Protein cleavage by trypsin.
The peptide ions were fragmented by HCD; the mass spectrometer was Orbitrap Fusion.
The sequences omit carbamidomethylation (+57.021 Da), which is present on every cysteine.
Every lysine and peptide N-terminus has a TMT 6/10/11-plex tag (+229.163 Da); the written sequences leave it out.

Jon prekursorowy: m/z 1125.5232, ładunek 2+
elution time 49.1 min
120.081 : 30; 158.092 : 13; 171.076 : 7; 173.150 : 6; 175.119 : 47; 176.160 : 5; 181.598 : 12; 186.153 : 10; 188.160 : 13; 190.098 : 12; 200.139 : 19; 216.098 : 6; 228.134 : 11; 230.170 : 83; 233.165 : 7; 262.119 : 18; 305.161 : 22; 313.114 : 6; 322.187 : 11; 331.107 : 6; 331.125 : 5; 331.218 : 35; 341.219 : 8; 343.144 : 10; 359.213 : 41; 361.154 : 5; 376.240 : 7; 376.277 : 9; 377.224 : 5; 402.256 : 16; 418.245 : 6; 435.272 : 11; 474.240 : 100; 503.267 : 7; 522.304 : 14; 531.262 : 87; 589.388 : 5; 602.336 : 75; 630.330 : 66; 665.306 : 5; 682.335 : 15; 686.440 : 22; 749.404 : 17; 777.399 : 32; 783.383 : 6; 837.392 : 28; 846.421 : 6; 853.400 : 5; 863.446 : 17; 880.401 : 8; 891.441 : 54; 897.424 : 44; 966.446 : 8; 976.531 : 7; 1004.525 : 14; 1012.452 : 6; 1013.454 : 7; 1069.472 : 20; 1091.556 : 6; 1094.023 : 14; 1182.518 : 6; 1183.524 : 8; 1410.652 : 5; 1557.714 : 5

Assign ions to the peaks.
y1 at 175.119; y2 at 322.187; y3 at 435.272; y4 at 522.304; y5 at 682.335; y6 at 783.383; y7 at 897.424; y8 at 1012.452; b1 at 359.213; b2 at 474.240; b3 at 531.262; b4 at 630.330; b5 at 777.399; b6 at 891.441; b7 at 1004.525; b8 at 1091.556; y1-NH3 at 158.092; y2-NH3 at 305.161; y3-NH3 at 418.245; y5-NH3 at 665.306; y7-NH3 at 880.401; y10-CH4SO at 1182.518; a1 at 331.218; a3 at 503.267; a4 at 602.336; a5 at 749.404; a6 at 863.446; a7 at 976.531; NI-CO internal at 200.139; NT internal at 216.098; NI internal at 228.134; FN internal at 262.119; DNT-H2O internal at 313.114; DNT internal at 331.125; CSL-H2O internal at 343.144; CSL internal at 361.154; imm F at 120.081; intact tag at 230.170; y8 M+1 at 1013.454; y10-CH4SO M+1 at 1183.524

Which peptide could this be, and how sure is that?
EDGVFNISM(ox)DNTCSLFR
Confidence in the match: very strong, 99%

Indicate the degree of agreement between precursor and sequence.
Using the theoretical m/z of 1125.5221, one obtains an error of +1.0 ppm.

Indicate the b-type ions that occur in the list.
b1, b2, b3, b4, b5, b6, b7 and b8.

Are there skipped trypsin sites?
No.